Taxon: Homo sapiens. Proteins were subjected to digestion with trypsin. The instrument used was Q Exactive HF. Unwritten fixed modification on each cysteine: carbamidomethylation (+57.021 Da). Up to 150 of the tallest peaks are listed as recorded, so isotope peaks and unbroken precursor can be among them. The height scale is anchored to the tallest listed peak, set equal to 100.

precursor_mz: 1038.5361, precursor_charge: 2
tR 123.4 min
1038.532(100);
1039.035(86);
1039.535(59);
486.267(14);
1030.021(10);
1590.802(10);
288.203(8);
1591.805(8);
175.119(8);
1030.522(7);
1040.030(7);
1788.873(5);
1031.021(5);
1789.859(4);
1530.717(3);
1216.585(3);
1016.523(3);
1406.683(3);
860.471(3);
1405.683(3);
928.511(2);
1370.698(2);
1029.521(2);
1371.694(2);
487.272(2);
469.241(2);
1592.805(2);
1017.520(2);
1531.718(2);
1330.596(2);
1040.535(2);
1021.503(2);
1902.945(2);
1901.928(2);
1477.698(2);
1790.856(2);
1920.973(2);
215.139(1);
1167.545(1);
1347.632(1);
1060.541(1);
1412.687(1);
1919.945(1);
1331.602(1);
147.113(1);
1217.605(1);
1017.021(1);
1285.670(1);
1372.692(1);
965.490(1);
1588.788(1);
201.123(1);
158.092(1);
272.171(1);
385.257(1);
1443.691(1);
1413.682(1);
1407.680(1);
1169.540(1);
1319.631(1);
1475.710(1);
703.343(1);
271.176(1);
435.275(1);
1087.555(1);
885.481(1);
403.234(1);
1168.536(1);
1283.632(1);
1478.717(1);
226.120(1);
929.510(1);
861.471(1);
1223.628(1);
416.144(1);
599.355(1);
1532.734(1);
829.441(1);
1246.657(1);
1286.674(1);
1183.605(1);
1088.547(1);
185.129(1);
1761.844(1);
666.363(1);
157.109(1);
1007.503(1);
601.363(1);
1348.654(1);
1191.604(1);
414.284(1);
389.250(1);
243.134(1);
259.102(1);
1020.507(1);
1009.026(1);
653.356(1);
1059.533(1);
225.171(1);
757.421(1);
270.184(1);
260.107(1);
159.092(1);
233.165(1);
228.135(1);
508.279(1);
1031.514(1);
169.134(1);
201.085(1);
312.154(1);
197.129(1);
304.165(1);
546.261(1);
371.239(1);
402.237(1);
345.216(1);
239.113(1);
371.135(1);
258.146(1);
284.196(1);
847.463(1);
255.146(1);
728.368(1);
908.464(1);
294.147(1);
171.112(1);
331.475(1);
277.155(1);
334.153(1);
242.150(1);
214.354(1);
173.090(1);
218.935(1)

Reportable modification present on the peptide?
No.

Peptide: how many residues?
It contains 18 residues.

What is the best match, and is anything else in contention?
1) RLTDLASQMAEMQLAELR (99%)

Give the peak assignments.
1038.532 → prec(2+)
1039.035 → prec(2+) M+1
1039.535 → prec(2+) M+2
486.267 → b4
1030.021 → prec-NH3(2+)
1590.802 → y14
288.203 → y2
1591.805 → y14 M+1
175.119 → y1
1030.522 → prec-NH3(2+) M+1
1040.030 → prec(2+) M+3
1788.873 → b16
1031.021 → prec-NH3(2+) M+2
1216.585 → b11
1016.523 → b9
1406.683 → y12
860.471 → y7
1029.521 → prec-H2O(2+)
487.272 → b4 M+1
469.241 → b4-NH3
1592.805 → y14 M+2
1017.520 → b9 M+1
1330.596 → b12-NH3
1902.945 → b17 M+1
1901.928 → b17
1477.698 → y13
215.139 → internal LT
1347.632 → b12
1060.541 → y9
1919.945 → y17
1331.602 → b12-NH3 M+1
1588.788 → b14
158.092 → y1-NH3
1407.680 → y12 M+1
1319.631 → y11
1475.710 → b13
271.176 → y2-NH3
1087.555 → b10
885.481 → b8
861.471 → y7 M+1
599.355 → b5
185.129 → internal LA
157.109 → y1-H2O
601.363 → y5
1191.604 → y10
243.134 → internal EL
653.356 → b6-NH3
757.421 → b7
260.107 → internal QM
1031.514 → prec-NH3(2+) M+3
201.085 → internal AE
197.129 → internal LT-H2O
371.239 → b3
242.150 → internal QL
Likely co-fragmented peptide: YSDLTTLVAFPSSSVYPTK, 2+, precursor 1038.54. Ions: y1 147.113, y3 345.216, y4 508.279, y9 965.490, y11 1183.605